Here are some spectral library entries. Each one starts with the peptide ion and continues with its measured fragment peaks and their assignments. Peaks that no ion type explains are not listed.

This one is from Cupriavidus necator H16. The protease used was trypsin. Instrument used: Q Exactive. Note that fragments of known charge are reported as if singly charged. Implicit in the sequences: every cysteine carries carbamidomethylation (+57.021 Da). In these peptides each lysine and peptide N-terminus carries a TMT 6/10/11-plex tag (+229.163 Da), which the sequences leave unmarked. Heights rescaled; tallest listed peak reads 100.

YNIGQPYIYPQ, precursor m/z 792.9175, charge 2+
[101.0719, 5] = imm Q
[136.0764, 30] = imm Y
[147.0771, 32] = y1
[186.0880, 6] = internal GQ
[227.1034, 10] = y2-NH3
[230.1712, 57] = tag ion
[233.1295, 17] = internal PY-CO
[244.1303, 100] = y2
[261.1236, 16] = internal PY
[393.2356, 7] = b1
[407.1935, 7] = y3
[507.2791, 15] = b2
[592.3661, 8] = a3
[620.3623, 15] = b3
[677.3838, 13] = b4
[777.4483, 15] = a5
[805.4424, 65] = b5
[1037.5607, 8] = a7
[1065.5583, 23] = b7
[1150.6533, 5] = a8
[1178.6417, 5] = b8
Match confidence: 99%